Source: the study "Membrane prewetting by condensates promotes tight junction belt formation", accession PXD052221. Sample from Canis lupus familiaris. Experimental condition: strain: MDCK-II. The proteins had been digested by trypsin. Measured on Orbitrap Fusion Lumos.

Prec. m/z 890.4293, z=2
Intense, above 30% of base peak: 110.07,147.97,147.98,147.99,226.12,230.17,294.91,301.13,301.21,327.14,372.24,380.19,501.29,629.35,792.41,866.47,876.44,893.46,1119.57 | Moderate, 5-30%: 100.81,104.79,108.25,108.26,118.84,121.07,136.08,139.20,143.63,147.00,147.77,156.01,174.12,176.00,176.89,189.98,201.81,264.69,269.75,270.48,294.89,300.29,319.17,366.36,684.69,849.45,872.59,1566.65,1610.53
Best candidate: (+229.16)-AAEQYTPQATYHGN
Estimated confidence: 0.99
Not ruled out: nothing close
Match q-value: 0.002
Matched peaks: b(6) (893.46) | y(3) (327.14) | b(5) (792.41) | imm(H) (110.07) | b(4) (629.35) | intact tag (230.17) | b(3) (501.29) | b(2) (372.24) | b(1) (301.21) | imm(Y) (136.08)